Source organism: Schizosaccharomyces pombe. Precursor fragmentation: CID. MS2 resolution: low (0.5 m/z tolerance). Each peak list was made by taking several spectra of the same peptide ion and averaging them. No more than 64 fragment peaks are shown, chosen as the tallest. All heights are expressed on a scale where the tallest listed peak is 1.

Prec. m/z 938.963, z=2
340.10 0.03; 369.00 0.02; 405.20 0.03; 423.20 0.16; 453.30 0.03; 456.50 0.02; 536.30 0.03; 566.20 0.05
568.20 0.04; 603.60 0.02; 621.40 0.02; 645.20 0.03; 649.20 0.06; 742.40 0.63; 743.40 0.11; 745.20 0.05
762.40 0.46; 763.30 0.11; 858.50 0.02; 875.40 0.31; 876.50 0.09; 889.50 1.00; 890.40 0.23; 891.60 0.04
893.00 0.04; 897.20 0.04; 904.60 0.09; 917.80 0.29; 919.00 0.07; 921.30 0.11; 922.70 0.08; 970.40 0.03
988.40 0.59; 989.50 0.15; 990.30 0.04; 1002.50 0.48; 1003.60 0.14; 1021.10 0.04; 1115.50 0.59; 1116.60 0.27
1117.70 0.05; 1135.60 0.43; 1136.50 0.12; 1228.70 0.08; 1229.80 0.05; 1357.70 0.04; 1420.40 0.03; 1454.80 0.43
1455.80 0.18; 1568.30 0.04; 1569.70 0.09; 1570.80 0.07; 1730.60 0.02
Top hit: C[Carbamidomethyl]FDPEIIIFPTSFYK (confidence 0.99)
Chemical formula: C91H129N17O24S | Calculated mass: 1875.9117 Da | Cleavages seen: 9 of 14 | Protein match: Uncharacterized N-acetyltransferase C663.13c (SPCC663.13c, O74519) | Taxon: Schizosaccharomyces pombe | Stretches of unproven order: C1-F2, T11-K15
Fragment annotation:
340.10 0.03 ?; 369.00 0.02 ?; 405.20 0.03 b3-H2O; 423.20 0.16 b3; 453.30 0.03 ?; 456.50 0.02 ?; 536.30 0.03 ?; 566.20 0.05 ?
568.20 0.04 ?; 603.60 0.02 ?; 621.40 0.02 ?; 645.20 0.03 y5; 649.20 0.06 b5; 742.40 0.63 y6; 743.40 0.11 y6 iso1; 745.20 0.05 ?
762.40 0.46 b6; 763.30 0.11 b6 iso1; 858.50 0.02 ?; 875.40 0.31 b7; 876.50 0.09 b7 iso1; 889.50 1.00 y7; 890.40 0.23 y7 iso1; 891.60 0.04 ?
893.00 0.04 ?; 897.20 0.04 ?; 904.60 0.09 ?; 917.80 0.29 ?; 919.00 0.07 ?; 921.30 0.11 ?; 922.70 0.08 ?; 970.40 0.03 b8-H2O
988.40 0.59 b8; 989.50 0.15 b8 iso1; 990.30 0.04 ?; 1002.50 0.48 y8; 1003.60 0.14 y8 iso1; 1021.10 0.04 ?; 1115.50 0.59 y9; 1116.60 0.27 y9 iso1
1117.70 0.05 ?; 1135.60 0.43 b9; 1136.50 0.12 b9 iso1; 1228.70 0.08 y10; 1229.80 0.05 y10 iso1; 1357.70 0.04 y11; 1420.40 0.03 ?; 1454.80 0.43 y12
1455.80 0.18 y12 iso1; 1568.30 0.04 ?; 1569.70 0.09 y13; 1570.80 0.07 y13 iso1; 1730.60 0.02 ?